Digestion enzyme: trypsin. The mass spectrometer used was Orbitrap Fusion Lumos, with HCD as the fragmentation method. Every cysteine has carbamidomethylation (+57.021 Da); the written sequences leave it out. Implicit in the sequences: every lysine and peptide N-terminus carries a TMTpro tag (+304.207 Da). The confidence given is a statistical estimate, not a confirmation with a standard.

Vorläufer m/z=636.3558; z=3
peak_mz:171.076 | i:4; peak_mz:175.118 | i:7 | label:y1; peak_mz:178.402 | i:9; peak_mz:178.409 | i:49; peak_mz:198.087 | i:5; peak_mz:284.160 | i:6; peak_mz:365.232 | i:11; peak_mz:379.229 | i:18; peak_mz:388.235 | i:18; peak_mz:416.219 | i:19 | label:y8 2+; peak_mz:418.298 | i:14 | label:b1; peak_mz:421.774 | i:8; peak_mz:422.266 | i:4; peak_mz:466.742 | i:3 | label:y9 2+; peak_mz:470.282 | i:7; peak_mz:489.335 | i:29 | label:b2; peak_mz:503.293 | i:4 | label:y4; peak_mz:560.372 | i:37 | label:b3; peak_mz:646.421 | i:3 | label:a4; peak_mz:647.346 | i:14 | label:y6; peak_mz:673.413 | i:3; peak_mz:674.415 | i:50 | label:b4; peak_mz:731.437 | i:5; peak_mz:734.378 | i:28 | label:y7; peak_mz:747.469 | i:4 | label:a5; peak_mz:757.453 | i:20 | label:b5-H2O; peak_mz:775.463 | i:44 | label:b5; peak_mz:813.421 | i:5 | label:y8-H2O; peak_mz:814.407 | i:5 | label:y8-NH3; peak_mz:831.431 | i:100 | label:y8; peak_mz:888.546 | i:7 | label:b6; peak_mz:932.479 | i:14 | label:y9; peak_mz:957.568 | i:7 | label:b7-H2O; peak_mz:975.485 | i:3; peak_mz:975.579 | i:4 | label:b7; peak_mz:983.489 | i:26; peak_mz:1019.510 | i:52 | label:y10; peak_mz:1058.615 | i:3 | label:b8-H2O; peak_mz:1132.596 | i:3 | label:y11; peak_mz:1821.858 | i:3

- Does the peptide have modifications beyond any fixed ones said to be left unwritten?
  Negative.

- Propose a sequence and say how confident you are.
  - LAANTLSTPSGSSLQR 0.99

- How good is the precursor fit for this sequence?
  The m/z should be 636.3554 in theory, so the error is +0.6 ppm.